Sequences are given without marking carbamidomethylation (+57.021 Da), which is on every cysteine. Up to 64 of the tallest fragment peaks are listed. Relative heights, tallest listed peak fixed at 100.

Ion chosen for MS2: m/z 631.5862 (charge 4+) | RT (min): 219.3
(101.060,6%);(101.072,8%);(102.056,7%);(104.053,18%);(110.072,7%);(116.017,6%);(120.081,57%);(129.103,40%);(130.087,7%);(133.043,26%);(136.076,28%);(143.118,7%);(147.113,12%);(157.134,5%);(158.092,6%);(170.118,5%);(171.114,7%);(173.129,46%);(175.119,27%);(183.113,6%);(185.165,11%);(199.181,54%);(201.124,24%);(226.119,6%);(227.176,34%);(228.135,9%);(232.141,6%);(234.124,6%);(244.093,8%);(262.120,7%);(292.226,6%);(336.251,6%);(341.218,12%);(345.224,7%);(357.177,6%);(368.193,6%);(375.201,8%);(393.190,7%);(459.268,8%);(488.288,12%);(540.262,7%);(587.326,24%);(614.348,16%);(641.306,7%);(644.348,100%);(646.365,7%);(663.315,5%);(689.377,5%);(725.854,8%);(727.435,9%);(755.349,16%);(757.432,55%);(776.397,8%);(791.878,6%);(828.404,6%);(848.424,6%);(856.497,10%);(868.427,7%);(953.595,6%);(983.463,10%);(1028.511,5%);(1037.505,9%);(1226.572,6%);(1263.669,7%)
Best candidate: IINFIKFDTGNLCMVIGGANLGR
Confidence: very high, 99%
Calculated mass: 2522.3138 Da | Precursor mass error: +0.8 ppm | Protein match: Small ribosomal subunit protein eS4, Y isoform 1 (RPS4Y1, P22090) | Location: 169-191 | Measured neutral mass: 2522.316 Da | Stretches of unproven order: I5-N11, L12-M14, G18-A19
Peak assignments:
104.05	imm(M)
120.08	imm(F)
133.04	imm(C(cam))
143.12	IG-CO internal
158.09	y1-NH3
171.11	IG internal
175.12	y1
199.18	a2
227.18	b2
228.14	IN internal
232.14	y2
234.12	NF-CO internal
262.12	NF internal
341.22	b3
345.22	y3
375.20	INF internal
459.27	y4
488.29	b4
587.33	y6
644.35	y7
757.43	y8
856.50	y9
1263.67	b11

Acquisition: Origin (species): Homo sapiens. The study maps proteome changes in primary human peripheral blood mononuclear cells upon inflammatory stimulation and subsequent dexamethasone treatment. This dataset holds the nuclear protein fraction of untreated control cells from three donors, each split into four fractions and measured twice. The enzyme used for digestion was trypsin. Fragmentation used: HCD.